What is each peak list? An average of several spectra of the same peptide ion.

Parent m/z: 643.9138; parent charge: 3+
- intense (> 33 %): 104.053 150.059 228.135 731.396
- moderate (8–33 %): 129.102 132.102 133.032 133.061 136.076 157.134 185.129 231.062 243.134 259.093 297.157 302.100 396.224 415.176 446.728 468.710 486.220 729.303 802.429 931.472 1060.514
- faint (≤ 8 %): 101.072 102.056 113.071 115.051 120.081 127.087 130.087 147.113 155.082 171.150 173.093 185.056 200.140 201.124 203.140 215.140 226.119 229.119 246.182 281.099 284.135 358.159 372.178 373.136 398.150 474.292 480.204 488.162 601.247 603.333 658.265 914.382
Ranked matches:
#1 N[Deamidated]DAADLGAAGGMGGMGGMGGMM (0.90)
PTMs: deamidation on N1
Molecular formula: C73H120N22O29S5
Theoretical neutral mass: 1928.7195 Da
Explained intensity: 32%
Bonds covered: 10 of 21
Protein match: Chaperonin GroEL (groEL, P0A6F5)
Species: Escherichia coli
Peak identities:
ion	m/z
y1	150.06
y2	281.10
b2	231.06
b3	302.10
b4	373.14
b5	488.16
b6	601.25
b7	658.27
b8	729.30
b11	914.38
immonium M	104.05

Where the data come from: The biological source of the sample is Escherichia coli. Precursor fragmentation: HCD.